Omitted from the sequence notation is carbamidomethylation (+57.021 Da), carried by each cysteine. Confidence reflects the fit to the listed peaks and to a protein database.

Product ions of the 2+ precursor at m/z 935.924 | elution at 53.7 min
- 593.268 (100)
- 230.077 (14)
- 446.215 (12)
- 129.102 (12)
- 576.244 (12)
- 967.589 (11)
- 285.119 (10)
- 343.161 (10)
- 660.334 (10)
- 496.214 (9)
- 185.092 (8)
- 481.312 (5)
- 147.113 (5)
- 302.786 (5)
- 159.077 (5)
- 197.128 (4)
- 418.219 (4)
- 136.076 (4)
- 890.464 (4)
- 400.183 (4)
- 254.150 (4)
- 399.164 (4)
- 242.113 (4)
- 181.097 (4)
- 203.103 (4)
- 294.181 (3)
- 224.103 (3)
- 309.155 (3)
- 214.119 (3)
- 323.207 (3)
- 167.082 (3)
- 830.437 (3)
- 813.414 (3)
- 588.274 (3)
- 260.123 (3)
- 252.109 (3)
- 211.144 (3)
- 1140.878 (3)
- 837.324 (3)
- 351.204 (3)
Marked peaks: 285.119 is y2 +HE, 399.164 is y3 +N, 496.214 is y4 +P, 593.268 is y5 +P, 159.077 is b2 +TG, 260.123 is b3 +T, 576.244 is y5-NH3, 242.113 is b3-H2O, 343.161 is b4-H2O, 185.092 is internal TT-H2O, 203.103 is internal TT, 211.144 is internal PI, 230.077 is internal ND, 252.109 is internal NH, 309.155 is internal PPN, 446.215 is internal PPNH, 136.076 is imm(Y)
Putative IDs:
- TGTTTNDVDYPIPPNHE, fairly high
Modified residues: none; Monoisotopic mass: 1869.8381 Da; Share of listed intensity explained: 66%; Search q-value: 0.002; Protein match: Pyruvate kinase 1 (CDC19, P00549); Position in protein: 92-108; Species: Saccharomyces cerevisiae; Neutral mass: 1869.833 Da; Cleavage: one end was not made by the enzyme; Residues the ladder does not order: T1-G2, T4-I12, H16-E17

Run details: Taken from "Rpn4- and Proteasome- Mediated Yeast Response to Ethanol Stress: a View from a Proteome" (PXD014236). The sample analysed here came from Saccharomyces cerevisiae. Sample conditions: medium: YPD. The digestion used trypsin. The instrument was Q Exactive HF.